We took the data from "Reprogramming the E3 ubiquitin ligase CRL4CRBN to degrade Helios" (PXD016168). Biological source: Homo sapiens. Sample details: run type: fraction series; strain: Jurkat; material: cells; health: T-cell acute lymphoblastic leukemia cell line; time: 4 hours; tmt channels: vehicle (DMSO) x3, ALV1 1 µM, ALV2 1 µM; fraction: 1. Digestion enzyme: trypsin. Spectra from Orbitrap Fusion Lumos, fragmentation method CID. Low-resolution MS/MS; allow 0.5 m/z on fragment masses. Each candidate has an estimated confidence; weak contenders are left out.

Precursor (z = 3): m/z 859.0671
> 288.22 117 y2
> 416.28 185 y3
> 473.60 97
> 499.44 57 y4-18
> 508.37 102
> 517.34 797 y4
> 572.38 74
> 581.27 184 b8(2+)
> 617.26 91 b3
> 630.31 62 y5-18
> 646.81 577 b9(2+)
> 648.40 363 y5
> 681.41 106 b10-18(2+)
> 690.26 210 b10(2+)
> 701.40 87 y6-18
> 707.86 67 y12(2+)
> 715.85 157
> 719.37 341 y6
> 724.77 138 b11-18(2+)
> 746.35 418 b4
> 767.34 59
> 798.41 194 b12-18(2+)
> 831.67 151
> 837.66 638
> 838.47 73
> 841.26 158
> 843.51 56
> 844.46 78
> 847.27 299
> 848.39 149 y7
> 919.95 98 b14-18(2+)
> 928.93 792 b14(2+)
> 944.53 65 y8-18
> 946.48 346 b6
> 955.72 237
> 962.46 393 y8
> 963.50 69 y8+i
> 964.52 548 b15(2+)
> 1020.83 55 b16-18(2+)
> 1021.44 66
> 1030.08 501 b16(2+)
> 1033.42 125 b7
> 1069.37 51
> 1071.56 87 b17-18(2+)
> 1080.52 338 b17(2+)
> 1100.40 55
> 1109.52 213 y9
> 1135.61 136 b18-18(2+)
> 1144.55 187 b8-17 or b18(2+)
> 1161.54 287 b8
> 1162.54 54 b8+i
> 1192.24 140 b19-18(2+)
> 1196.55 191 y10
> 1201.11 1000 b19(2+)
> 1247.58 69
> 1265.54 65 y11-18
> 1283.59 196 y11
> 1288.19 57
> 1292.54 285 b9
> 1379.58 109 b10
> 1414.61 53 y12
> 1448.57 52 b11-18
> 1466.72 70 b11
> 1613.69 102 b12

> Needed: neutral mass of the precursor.
(m/z − 1.00728) × 3 = 2574.179 Da.

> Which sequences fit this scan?
[TMT6plex]-EEEELSSQMSSFNEAMTQIR
Posterior probability: 99%

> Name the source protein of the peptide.
Kinesin-like protein KIF2C (KIF2C, Q99661), residues 623 to 642.